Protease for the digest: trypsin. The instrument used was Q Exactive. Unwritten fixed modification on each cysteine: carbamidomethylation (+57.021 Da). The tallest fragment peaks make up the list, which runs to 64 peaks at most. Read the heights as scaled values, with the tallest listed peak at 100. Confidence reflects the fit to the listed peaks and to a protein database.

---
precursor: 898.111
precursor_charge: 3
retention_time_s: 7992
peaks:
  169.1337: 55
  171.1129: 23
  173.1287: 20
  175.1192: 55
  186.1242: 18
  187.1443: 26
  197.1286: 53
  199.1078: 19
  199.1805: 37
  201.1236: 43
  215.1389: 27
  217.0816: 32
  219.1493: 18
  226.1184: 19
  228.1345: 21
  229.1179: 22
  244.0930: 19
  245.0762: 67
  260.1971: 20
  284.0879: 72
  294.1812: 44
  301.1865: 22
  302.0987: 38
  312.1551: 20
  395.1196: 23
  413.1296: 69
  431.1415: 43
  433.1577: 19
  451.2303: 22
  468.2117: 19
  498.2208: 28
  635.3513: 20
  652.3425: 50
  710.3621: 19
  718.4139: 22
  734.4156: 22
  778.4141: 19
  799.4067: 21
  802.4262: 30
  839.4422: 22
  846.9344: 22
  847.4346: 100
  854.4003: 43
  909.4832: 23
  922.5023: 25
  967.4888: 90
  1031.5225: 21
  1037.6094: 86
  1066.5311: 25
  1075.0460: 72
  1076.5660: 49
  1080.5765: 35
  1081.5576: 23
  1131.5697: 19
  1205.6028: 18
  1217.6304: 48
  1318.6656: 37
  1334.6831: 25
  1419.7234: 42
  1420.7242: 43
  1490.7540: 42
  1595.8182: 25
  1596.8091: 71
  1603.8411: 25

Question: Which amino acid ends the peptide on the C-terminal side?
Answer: Arginine, symbol R.

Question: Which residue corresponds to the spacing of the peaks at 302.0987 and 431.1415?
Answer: A gap of 129.0428 fits glutamate (E), residue mass 129.0426.

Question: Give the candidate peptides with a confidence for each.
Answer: EGDEISEN(+0.98)TILATTHITSDYGGIVR
Confidence: 0.95

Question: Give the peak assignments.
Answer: 967.49 [y9], 1075.05 [y20^2], 284.09 [b3-H2O], 413.13 [b4-H2O], 175.12 [y1], 1217.63 [y11], 431.14 [b4], 1420.72 [y13 M+1], 854.40 [b16-H2O^2], 1419.72 [y13], 1490.75 [y14], 302.10 [b3], 1318.67 [y12], 1080.58 [y10], 802.43 [y15^2], 1603.84 [y15], 1066.53 [y20-NH3^2], 909.48 [y17^2], 228.13 [int GGI], 1031.52 [y19^2], 433.16 [int SEN(+0.98)T], 710.36 [y13^2], 1131.57 [y21^2]

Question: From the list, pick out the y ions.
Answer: y1, y9, y10, y11, y12, y13, y14, y15, y17, y19, y20 and y21.